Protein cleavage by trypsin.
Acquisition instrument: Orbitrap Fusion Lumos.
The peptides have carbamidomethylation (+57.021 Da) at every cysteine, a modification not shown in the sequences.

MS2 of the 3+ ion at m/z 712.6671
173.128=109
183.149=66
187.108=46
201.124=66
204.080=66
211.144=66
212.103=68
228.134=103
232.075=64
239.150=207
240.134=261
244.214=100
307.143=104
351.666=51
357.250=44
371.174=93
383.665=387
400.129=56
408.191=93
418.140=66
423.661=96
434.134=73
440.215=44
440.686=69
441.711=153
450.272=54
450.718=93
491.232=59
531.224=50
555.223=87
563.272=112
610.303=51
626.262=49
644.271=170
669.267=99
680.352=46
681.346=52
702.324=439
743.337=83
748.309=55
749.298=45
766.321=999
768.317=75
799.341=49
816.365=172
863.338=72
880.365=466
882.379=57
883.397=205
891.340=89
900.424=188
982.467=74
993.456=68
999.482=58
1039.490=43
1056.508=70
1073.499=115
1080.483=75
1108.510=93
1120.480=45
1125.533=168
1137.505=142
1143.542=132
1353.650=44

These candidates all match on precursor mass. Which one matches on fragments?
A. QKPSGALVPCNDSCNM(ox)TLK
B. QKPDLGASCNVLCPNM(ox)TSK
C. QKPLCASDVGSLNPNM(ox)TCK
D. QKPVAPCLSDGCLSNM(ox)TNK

C, QKPLCASDVGSLNPNM(ox)TCK.

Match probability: 99%
Peak labels:
- y6, 766.321
- y7, 880.365
- y6-CH4SO, 702.324
- y6++, 383.665
- b2-NH3, 240.134
- b2-H2O, 239.150
- b8-NH3, 883.397
- b8, 900.424
- y7-CH4SO, 816.365
- int PLCASD, 644.271
- b11-H2O, 1125.533
- b8-H2O++, 441.711
- y10, 1137.505
- b11, 1143.542
- y10-CH4SO, 1073.499
- b11-H2O++, 563.272
- int SL-CO, 173.128
- y2, 307.143
- int LN, 228.134
- y5, 669.267
- y3, 408.191
- int PLC, 371.174
- b8++, 450.718
- y4, 555.223
- y9, 1080.483
- b9-NH3, 982.467
- int CASD, 434.134
- y7-NH3, 863.338
- b10, 1056.508
- y7++, 440.686
- int NP, 212.103
- y8, 993.456
- int SL, 201.124
- int PL, 211.144
- int CA-CO, 204.080
- int PL-CO, 183.149
- int CA, 232.075
- b9, 999.482
- y6-H2O, 748.309
- b4-NH3, 450.272
- b6-NH3, 681.346
- b5-NH3, 610.303
- y6-CH4SO++, 351.666
- b6-H2O, 680.352
- y10-NH3, 1120.480
- y6-NH3, 749.298
- b13-NH3, 1353.650
- b10-NH3, 1039.490